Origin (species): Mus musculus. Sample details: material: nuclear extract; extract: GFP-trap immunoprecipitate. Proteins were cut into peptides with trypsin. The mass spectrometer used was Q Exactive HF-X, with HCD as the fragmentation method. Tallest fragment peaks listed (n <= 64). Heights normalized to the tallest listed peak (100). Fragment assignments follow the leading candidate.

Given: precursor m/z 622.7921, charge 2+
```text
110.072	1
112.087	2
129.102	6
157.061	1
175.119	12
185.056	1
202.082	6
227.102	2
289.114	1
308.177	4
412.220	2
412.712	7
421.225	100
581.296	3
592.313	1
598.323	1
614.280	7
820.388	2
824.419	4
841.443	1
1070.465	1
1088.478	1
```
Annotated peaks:
175.119: y1
841.443: y6
421.225: y6(2+)
202.082: b2
289.114: b3
1070.465: b9
598.323: y4-17
824.419: y6-17
412.220: y6-18(2+)
412.712: y6-17(2+)
185.056: b2-17
614.280: precursor-17(2+)
227.102: PE internal
110.072: immonium H
112.087: immonium R-17
Rank 1: SNSDPEFHRR (prob. 0.90)
Molecular formula: C51H77N19O18; Explained intensity: 89%; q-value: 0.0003; Protein: BCLAF1 and THRAP3 family member 3 (Bclaf3, A2AG58); Position in protein: 528-537; Observed mass: 1243.570 Da